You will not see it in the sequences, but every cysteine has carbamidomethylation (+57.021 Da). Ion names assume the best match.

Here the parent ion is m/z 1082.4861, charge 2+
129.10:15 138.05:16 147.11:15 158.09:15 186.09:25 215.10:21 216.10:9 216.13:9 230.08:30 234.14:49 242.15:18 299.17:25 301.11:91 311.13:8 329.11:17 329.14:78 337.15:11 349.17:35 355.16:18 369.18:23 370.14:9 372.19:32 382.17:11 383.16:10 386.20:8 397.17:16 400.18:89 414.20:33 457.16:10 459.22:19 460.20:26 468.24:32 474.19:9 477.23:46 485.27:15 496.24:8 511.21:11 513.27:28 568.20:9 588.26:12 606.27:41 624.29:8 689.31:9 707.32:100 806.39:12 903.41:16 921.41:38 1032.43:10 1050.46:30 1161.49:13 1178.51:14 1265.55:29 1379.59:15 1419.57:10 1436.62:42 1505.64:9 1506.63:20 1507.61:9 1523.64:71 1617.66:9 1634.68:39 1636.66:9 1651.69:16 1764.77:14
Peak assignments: 129.10 y1-18; 147.11 y1; 158.09 internal NA-28; 186.09 internal NA; 215.10 b2; 216.10 internal QS; 216.13 y2-18; 230.08 internal DN; 234.14 y2; 242.15 internal LQ; 299.17 internal NAL; 301.11 internal DNA; 311.13 b3-18; 329.14 b3; 349.17 y3; 372.19 a4; 382.17 b4-18; 383.16 b4-17; 386.20 internal LQSG; 400.18 b4; 414.20 internal DNAL; 459.22 y4-18; 460.20 y4-17; 477.23 y4; 485.27 a5; 496.24 b5-17; 513.27 b5; 588.26 y5-18; 606.27 y5; 624.29 b6-17; 689.31 y6-18; 707.32 y6; 806.39 y7; 903.41 y8-18; 921.41 y8; 1050.46 y9; 1161.49 y10-17; 1178.51 y10; 1265.55 y11; 1379.59 y12; 1419.57 y13-17; 1436.62 y13; 1505.64 y14-18; 1506.63 y14-17; 1523.64 y14; 1634.68 y15-17; 1651.69 y15; 1764.77 y16
Assignment: VDNALQSGNSQES[Formyl]VTEQDSK 90%
Modified residues: formylation on S13
Calculated monoisotopic mass: 2162.9564 Da
Neutral mass: 2162.958 Da

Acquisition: The material is from Homo sapiens. Experimental condition: material: cord blood serum; clinical group: HLA-conferred type 1 diabetes risk; time: birth. Protein cleavage by trypsin. Which instrument and fragmentation? Q Exactive HF and HCD.